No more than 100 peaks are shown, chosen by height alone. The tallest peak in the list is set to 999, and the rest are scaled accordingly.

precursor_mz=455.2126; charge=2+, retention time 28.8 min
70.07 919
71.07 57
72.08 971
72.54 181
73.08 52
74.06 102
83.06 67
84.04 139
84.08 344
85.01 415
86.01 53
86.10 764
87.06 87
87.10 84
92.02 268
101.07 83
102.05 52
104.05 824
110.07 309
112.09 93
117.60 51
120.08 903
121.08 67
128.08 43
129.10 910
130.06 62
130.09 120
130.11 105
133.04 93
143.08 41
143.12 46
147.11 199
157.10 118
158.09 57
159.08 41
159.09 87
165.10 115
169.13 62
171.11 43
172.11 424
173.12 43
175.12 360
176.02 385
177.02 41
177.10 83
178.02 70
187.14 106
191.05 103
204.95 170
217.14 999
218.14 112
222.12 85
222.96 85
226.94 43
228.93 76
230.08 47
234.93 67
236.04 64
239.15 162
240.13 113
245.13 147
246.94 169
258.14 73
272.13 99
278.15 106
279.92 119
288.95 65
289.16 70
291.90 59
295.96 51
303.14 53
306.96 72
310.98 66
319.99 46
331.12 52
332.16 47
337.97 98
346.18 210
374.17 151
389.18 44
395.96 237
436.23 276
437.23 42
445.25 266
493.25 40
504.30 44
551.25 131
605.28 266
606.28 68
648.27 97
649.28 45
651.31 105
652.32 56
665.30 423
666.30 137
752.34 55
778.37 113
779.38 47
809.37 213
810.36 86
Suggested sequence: MLNDFNR
Confidence: 0.99
Not ruled out: n/a
PTMs: none
Monoisotopic mass: 908.4174 Da
Explained intensity: 34%
Bond coverage: 6 of 6
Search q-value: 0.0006
Source protein: Sec-independent protein translocase protein TatC (tatC, A0A0K2GGI3)
Order taken from the database: none
Peak annotations: 175.12 is y1; 289.16 is y2; 436.23 is y3; 551.25 is y4; 665.30 is y5; 778.37 is y6; 245.13 is b2; 158.09 is y1-17; 272.13 is y2-17; 648.27 is y5-17; 217.14 is a2; 86.10 is L/I immonium; 87.06 is N immonium; 104.05 is M immonium; 112.09 is R-17 immonium; 120.08 is F immonium; 87.10 is L/I immonium iso1; 121.08 is F immonium iso1; 218.14 is a2 iso1; 437.23 is y3 iso1; 666.30 is y5 iso1

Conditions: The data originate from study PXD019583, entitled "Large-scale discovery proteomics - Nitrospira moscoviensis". The sample comes from Nitrospira moscoviensis. Sample details: run type: fraction series; strain: M-1; genome: NZ_CP011801.1; material: cells; medium: NOB mineral salts medium with nitrite; setting: membrane bioreactor, steady state; extract: soluble protein fraction, high pH reversed-phase fractionated; fraction: high pH fraction 4. Cleaved with trypsin. Instrument of acquisition: Q Exactive.